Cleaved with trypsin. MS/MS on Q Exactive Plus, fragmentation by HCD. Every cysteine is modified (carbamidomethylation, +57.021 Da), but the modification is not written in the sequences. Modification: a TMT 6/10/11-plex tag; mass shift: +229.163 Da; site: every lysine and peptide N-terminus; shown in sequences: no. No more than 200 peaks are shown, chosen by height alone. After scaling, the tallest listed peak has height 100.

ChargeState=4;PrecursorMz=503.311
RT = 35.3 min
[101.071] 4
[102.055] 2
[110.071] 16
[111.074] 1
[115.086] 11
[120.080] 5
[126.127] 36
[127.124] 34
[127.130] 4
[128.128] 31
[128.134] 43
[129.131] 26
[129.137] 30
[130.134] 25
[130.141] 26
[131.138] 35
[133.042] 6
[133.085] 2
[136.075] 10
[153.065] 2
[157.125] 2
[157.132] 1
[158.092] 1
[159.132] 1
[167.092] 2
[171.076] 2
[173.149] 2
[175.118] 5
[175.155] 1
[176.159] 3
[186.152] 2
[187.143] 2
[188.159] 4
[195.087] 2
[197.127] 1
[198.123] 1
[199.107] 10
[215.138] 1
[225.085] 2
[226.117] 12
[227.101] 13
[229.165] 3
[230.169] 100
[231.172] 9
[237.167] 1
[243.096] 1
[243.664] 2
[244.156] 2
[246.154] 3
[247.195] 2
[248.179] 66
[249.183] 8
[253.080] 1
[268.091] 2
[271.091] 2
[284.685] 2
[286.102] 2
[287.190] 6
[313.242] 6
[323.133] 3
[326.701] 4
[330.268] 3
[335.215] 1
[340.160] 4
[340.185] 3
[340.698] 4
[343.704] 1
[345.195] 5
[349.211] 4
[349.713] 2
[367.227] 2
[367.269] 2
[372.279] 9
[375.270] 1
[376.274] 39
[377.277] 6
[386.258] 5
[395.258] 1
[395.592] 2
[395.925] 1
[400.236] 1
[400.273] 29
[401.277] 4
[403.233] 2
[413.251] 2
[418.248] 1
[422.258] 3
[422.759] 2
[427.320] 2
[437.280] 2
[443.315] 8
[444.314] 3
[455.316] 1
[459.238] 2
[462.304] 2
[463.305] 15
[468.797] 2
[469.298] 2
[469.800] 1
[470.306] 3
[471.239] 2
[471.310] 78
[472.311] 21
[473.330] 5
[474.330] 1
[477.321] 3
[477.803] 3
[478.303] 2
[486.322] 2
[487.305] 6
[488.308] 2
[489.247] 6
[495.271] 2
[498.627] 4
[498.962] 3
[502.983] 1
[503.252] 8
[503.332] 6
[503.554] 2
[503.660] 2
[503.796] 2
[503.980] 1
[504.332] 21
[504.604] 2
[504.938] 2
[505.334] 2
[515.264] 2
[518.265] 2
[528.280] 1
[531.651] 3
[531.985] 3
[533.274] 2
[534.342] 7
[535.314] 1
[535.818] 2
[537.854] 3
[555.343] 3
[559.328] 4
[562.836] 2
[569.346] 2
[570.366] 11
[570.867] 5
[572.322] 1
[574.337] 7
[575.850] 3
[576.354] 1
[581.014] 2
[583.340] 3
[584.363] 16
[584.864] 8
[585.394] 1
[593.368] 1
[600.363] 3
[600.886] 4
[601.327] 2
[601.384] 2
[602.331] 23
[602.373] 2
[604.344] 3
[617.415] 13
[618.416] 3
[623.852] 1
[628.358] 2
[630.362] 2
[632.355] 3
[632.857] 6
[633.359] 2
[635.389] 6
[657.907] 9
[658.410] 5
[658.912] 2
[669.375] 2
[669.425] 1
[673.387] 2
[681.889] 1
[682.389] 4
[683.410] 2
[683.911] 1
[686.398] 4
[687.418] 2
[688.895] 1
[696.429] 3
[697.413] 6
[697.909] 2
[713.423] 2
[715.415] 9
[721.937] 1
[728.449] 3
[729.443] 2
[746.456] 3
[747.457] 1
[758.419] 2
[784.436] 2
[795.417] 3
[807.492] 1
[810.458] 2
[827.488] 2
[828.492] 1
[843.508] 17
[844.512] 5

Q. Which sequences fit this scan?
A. GLAPQNKPELQK (confident, 99%)

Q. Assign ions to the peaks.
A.
- Q immonium, 101.071
- E immonium, 102.055
- reporter ion, 126.127
- reporter ion, 127.124
- reporter ion, 127.130
- reporter ion, 128.128
- reporter ion, 128.134
- reporter ion, 129.131
- reporter ion, 129.137
- reporter ion, 130.134
- reporter ion, 130.141
- reporter ion, 131.138
- whole tag, 230.169
- whole tag 13C, 231.172
- y2-NH3²⁺, 244.156
- b1, 287.190
- int. PQN, 340.160
- int. PEL, 340.185
- a2, 372.279
- y1, 376.274
- y1 13C, 377.277
- b2, 400.273
- b2 13C, 401.277
- y5-H2O²⁺, 413.251
- y5²⁺, 422.258
- y5²⁺ 13C, 422.759
- a3, 443.315
- a3 13C, 444.314
- b3, 471.310
- b3 13C, 472.311
- y2-H2O, 486.322
- y2-NH3, 487.305
- y2-NH3 13C, 488.308
- b7-NH3²⁺, 575.850
- b7-NH3²⁺ 13C, 576.354
- b7²⁺, 584.363
- b7²⁺ 13C, 584.864
- int. QNK, 600.363
- y6²⁺, 600.886
- y6²⁺ 13C, 601.384
- y3, 617.415
- y3 13C, 618.416
- y7²⁺, 657.907
- y7²⁺ 13C, 658.410
- y7²⁺ 13C2, 658.912
- b9-NH3²⁺, 688.895
- b9²⁺, 697.413
- b9²⁺ 13C, 697.909
- y8-NH3²⁺, 713.423
- y8²⁺, 721.937
- y4-H2O, 728.449
- y4, 746.456
- y4 13C, 747.457
- b6, 810.458
- y5, 843.508
- y5 13C, 844.512

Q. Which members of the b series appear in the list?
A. b1, b2, b3, b6, b7 and b9.